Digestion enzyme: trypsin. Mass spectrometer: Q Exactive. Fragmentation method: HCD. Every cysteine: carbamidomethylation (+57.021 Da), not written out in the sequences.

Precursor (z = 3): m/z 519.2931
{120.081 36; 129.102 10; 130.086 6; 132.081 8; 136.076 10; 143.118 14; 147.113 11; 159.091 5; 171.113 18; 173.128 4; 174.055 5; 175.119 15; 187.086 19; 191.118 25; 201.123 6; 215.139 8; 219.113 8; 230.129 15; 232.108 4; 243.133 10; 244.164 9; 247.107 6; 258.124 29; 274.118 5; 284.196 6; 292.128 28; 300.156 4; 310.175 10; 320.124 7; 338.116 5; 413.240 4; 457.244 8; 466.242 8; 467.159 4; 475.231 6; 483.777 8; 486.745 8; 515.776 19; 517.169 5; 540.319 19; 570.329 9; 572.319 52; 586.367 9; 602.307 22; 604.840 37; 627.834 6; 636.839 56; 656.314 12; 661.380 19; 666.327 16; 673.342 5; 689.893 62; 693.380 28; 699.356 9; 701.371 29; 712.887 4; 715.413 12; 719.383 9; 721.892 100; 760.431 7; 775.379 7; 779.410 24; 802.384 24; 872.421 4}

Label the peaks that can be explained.
y1 at 175.119 | y6 at 775.379 | y7^2 at 466.242 | y8^2 at 515.776 | y9^2 at 572.319 | y10^2 at 636.839 | y11^2 at 693.380 | y12^2 at 721.892 | b2 at 171.113 | b3 at 284.196 | b4 at 413.240 | y8-64^2 at 483.777 | y9-64^2 at 540.319 | y10-64^2 at 604.840 | y10-18^2 at 627.834 | y11-64^2 at 661.380 | y12-64^2 at 689.893 | y12-18^2 at 712.887 | a2 at 143.118 | internal GLE at 300.156

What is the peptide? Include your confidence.
LGLELVRPNLM(+15.99)ER
Est. probability: 99%
Alternative assignments: none in contention

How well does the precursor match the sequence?
The m/z calculates to 519.2923, so the error is +1.5 ppm.

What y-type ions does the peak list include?
y1, y6, y7, y8, y9, y10, y11 and y12.

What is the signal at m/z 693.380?
The peak at m/z 693.380 comes from y11^2, that is, the last 11 residues (LELVRPNLMER), charge 2+.